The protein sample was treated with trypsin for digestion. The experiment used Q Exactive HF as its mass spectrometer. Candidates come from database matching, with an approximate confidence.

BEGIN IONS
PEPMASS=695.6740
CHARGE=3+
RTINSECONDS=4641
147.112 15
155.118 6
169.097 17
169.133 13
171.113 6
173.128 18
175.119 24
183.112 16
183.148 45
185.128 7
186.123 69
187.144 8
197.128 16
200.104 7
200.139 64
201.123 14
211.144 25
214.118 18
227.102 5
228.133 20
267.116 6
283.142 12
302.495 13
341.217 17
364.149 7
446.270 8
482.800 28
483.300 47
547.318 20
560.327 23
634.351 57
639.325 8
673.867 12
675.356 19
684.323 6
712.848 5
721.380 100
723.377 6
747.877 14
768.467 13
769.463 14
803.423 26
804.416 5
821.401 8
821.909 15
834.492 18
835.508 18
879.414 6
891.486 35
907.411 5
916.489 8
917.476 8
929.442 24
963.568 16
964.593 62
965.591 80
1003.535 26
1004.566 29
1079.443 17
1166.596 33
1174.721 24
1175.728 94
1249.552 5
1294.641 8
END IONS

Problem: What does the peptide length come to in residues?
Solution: Length: 17 residues.

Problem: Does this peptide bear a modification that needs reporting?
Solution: No reportable modification.

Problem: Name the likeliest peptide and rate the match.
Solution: NLTDFAEQYSIQDWAKR
Match confidence: confident, 99%

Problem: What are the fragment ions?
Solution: 175.119 is y1; 200.139 is a2; 228.133 is b2; 364.149 is internal TDF; 560.327 is y4; 639.325 is y10-NH3++; 675.356 is y5; 747.877 is y12++; 803.423 is y6; 821.401 is y13++; 821.909 is y13++ 13C; 916.489 is y7; 929.442 is y15++; 1003.535 is y8; 1166.596 is y9; 1294.641 is y10

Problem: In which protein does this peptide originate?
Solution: Apolipoprotein B-100 (APOB, P04114), residues 2560 to 2576.

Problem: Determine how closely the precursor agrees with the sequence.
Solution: Theoretical m/z = 695.6727, thus error = +1.8 ppm.